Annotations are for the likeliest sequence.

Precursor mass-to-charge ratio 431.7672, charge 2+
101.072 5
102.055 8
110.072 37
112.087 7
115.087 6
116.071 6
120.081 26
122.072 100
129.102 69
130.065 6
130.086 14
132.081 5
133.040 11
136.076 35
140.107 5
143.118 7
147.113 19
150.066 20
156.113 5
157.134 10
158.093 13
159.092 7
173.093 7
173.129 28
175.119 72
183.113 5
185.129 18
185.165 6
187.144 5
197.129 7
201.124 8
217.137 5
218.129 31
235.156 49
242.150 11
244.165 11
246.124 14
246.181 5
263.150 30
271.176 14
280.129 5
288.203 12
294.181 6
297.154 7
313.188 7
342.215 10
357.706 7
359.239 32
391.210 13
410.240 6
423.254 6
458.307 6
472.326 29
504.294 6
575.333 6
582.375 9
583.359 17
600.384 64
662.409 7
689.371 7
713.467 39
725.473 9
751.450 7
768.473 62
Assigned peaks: [(175.119, "y1"), (359.239, "y3"), (472.326, "y4"), (120.081, "immonium F"), (271.176, "y2-NH3"), (158.093, "y1-NH3"), (391.210, "b3"), (288.203, "y2"), (342.215, "y3-NH3"), (112.087, "immonium R-NH3"), (575.333, "b5"), (504.294, "b4"), (423.254, "p-NH3 2+")]
Peptide call: SRFLALR [0.60]
Observed mass: 861.520 Da

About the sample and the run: Sampled organism(s): Homo sapiens. Recorded for this sample: material: cells; health: clear cell renal cell carcinoma; treatment: anti-HIF2A pull-down. Protein cleavage by trypsin. Recorded with HCD fragmentation (instrument: Q Exactive).